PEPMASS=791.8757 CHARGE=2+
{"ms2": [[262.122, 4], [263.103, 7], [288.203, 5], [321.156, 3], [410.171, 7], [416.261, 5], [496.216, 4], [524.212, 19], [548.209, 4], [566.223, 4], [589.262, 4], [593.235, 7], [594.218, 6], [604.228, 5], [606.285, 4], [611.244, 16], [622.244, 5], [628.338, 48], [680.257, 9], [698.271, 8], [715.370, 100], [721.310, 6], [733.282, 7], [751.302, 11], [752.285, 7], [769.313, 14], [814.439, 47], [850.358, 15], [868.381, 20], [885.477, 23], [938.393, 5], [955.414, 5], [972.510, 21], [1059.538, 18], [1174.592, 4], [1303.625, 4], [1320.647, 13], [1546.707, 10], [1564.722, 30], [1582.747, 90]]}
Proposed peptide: FDFNSSAVSPDQLR (prob. 99%)
Modifications: none; Explained intensity: 83%; Backbone bonds with an ion: 10 of 13; Source protein: Alanine--tRNA ligase (alaS, B2UKT4); Position in protein: 618-631; Organism: Akkermansia muciniphila; Observed mass: 1581.737 Da; Order not fixed by the main ion series: F1-D2, P10-D11, L13-R14
Identified fragments: [(288.203, "y2"), (416.261, "y3"), (628.338, "y5"), (715.370, "y6"), (814.439, "y7"), (885.477, "y8"), (972.510, "y9"), (1059.538, "y10"), (1320.647, "y12"), (263.103, "b2"), (410.171, "b3"), (524.212, "b4"), (611.244, "b5"), (698.271, "b6"), (769.313, "b7"), (868.381, "b8"), (955.414, "b9"), (1303.625, "y12-NH3"), (593.235, "b5-H2O"), (594.218, "b5-NH3"), (680.257, "b6-H2O"), (751.302, "b7-H2O"), (752.285, "b7-NH3"), (938.393, "b9-NH3"), (496.216, "a4"), (1582.747, "parent")]

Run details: The biological material was derived from Akkermansia muciniphila ATCC BAA-835. Recorded for this sample: strain: ATCC BAA-835; treatment: monoculture; medium: BHI base medium; material: cell pellet; time: 24 h. The sample was digested using trypsin. Mass spectrometer: timsTOF Pro.